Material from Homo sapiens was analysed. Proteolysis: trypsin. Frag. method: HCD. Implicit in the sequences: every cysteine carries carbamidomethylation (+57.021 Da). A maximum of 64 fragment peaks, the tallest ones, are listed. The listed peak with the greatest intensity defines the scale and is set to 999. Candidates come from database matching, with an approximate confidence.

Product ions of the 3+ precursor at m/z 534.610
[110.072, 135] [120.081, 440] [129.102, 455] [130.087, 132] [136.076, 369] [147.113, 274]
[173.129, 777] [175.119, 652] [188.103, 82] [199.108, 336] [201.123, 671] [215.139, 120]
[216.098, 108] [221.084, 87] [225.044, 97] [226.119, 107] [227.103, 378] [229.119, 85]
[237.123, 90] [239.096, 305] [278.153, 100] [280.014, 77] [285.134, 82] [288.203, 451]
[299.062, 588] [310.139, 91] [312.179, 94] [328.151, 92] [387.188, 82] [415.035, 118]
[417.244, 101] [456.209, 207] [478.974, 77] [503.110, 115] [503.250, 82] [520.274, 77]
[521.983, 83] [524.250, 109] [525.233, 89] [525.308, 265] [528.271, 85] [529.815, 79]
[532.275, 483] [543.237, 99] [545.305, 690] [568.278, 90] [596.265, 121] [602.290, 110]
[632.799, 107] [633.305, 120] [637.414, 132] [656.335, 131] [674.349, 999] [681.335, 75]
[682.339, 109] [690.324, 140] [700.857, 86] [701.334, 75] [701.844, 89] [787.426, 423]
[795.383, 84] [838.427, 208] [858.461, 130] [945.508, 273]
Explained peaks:
| m/z | ion |
|---|---|
| 175.119 | y1 |
| 288.203 | y2 |
| 417.244 | y3 |
| 545.305 | y4 |
| 674.349 | y5 |
| 787.426 | y6 |
| 858.461 | y7 |
| 945.508 | y8 |
| 700.857 | y12^2+ |
| 201.123 | b2 |
| 528.271 | b5 |
| 656.335 | b6 |
| 173.129 | a2 |
| 188.103 | int QS-CO |
| 199.108 | int PE-CO |
| 216.098 | int QS |
| 227.103 | int PE |
| 310.139 | int PET-H2O |
| 328.151 | int PET |
| 456.209 | int PETQ |
Best match: LSPETQSAIEQEIR isolated at M+1
How sure: 85%
Not ruled out: LSPETQ[Deamidated]SAIEQEIR (confidence 5%)
Neutral mass: 1600.808 Da (M+1 peak)